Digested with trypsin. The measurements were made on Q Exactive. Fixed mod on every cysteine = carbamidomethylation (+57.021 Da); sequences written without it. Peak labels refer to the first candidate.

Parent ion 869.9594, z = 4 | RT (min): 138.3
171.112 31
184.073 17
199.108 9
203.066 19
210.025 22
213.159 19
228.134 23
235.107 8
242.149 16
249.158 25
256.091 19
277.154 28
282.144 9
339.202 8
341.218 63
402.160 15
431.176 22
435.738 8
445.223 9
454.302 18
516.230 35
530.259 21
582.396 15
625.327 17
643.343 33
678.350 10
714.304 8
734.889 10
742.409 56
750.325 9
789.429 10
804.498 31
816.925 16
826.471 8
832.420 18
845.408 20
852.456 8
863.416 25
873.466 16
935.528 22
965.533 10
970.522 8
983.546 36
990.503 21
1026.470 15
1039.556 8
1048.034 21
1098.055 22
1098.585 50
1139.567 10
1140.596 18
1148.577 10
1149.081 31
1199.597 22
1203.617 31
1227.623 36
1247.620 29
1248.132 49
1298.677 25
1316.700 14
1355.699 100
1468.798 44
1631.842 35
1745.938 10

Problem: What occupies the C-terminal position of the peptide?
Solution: Lysine, K.

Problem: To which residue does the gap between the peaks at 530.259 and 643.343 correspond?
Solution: For a gap of 113.084, the match is leucine or isoleucine (L/I), with residue mass 113.084.

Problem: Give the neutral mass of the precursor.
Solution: 3475.808 Da, i.e. (m/z − 1.00728) × 4.

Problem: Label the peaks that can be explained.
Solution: 804.50 y(7); 935.53 y(8) +M; 1098.59 y(9) +Y; 1227.62 y(10) +E; 1298.68 y(11) +A; 1355.70 y(12) +G; 678.35 y(12)^2+; 1468.80 y(13) +L; 734.89 y(13)^2+; 1631.84 y(14) +Y; 1098.06 y(19)^2+; 1148.58 y(20)^2+ +T; 1247.62 y(22)^2+ +PT; 203.07 b(2) +DS; 402.16 b(4) +AQ; 530.26 b(5) +K; 643.34 b(6) +L; 742.41 b(7) +V; 435.74 b(8)^2+ +Q; 983.55 b(9) +L; 1139.57 y(20)-H2O^2+; 256.09 b(3)-H2O; 625.33 b(6)-H2O; 852.46 b(8)-H2O; 965.53 b(9)-H2O; 171.11 LG internal; 199.11 PT internal; 213.16 LV internal; 228.13 VQ internal; 235.11 SF internal; 242.15 QL internal; 249.16 LY-CO internal; 277.15 LY internal; 339.20 QLP internal; 341.22 LVQ internal; 454.30 LVQL internal; 516.23 PTTTD internal; 1248.13 y(22)^2+ M+1

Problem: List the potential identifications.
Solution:
- DSAQKLVQLPTTTDSFLYLGAEYMSTIRSLK | 0.99

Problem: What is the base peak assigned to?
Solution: Peak at m/z 1355.699, assigned y(12): the last 12 residues (GAEYMSTIRSLK), charge 1+.

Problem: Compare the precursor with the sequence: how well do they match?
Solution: Since the calculated m/z is 869.9550, the error works out to +5.1 ppm.

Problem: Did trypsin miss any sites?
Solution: 2, located after K5 and R28.